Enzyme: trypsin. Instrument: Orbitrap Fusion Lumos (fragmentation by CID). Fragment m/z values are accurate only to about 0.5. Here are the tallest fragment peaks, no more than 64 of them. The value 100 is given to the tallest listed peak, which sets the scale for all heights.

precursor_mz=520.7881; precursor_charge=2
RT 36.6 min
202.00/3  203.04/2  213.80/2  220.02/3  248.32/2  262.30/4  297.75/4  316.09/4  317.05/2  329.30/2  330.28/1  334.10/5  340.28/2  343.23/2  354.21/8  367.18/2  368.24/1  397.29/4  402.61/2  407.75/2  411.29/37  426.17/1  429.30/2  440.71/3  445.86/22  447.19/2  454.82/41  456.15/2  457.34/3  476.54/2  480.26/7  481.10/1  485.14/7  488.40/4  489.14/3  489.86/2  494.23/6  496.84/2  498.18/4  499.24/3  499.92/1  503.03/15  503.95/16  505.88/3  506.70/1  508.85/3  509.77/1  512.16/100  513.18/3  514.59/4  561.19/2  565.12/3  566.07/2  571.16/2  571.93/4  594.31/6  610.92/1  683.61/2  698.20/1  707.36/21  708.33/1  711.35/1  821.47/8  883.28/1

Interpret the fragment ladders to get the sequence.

The precursor at m/z 520.7881, charge 2+, has a neutral mass of 1039.562 Da.

For the y series, read from the C-terminus and start from water plus a proton (19.018):
y2 220.02: +201.00 = a gap that fits N + S (order open)
y3 334.10: +114.08 = N
y5 561.19: +227.09 = a gap that fits A + R, or L/I + N, or Q + V (order open)
Gap from the last y ion to MH+: 479.38 = a gap that fits H + L/I, or S + Y, after taking off the terminal +229.16 (order open)

b series from the N-terminal end, starting value H+ (1.007):
b1 343.23: +342.22 = L/I with the terminal +229.16
b2 480.26: +137.03 = H
b3 594.31: +114.05 = N
b4 707.36: +113.05 = L/I
b5 821.47: +114.11 = N
Subtracting water and the last b ion from MH+: 201.09 = a gap that fits N + S (order open)

So far the sequence reads [TMT6plex]-LHNLN(201.00 Da), with masses in place of the unread parts. Each L may be isoleucine.

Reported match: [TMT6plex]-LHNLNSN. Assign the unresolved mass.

201.00 = SN (calculated 201.075)
The peptide's calculated mass is 1039.561 Da.

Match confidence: 99%
Marked peaks:
- 220.02: y_2
- 334.10: y_3
- 561.19: y_5
- 343.23: b_1
- 480.26: b_2
- 594.31: b_3
- 707.36: b_4
- 354.21: b_4^2+
- 821.47: b_5
- 411.29: b_5^2+
- 454.82: b_6^2+
- 202.00: y_2-H2O
- 316.09: y_3-H2O
- 445.86: b_6-H2O^2+
- 512.16: precursor-H2O^2+
- 481.10: b_2 isotope
- 708.33: b_4 isotope